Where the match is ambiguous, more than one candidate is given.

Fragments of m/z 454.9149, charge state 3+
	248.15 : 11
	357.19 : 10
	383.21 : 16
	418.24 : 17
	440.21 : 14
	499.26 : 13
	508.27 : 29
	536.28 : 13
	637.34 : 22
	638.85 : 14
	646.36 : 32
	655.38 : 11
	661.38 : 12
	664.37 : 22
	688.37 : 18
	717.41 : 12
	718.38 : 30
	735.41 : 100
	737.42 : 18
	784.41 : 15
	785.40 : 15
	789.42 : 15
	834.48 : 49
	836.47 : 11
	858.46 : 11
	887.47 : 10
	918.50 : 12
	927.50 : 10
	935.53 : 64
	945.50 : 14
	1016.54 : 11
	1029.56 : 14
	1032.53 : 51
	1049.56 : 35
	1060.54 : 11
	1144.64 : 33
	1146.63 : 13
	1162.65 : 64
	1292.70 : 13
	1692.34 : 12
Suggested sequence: AELNTVARPYTK
Match confidence: 99%
Could also be: none found
Modifications: none | Formula: C60H99N17O19 | Calculated monoisotopic mass: 1361.7303 Da | Precursor mass error: -5.5 ppm | Explained intensity: 62% | Backbone bonds with an ion: 8 of 11 | Precursor neutral mass: 1361.723 Da | Residues whose order the peaks leave open: P9-K12
Assigned peaks:
y(4)+: 508.27
y(11)-H2O++: 637.34
y(11)++: 646.36
y(5)+: 664.37
y(6)-H2O+: 717.41
y(6)-NH3+: 718.38
y(6)+: 735.41
y(7)+: 834.48
y(8)-NH3+: 918.50
y(8)+: 935.53
y(9)-NH3+: 1032.53
y(9)+: 1049.56
y(10)-H2O+: 1144.64
y(10)+: 1162.65

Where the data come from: The peptides come from proteins digested with trypsin. Source instrument: timsTOF Pro.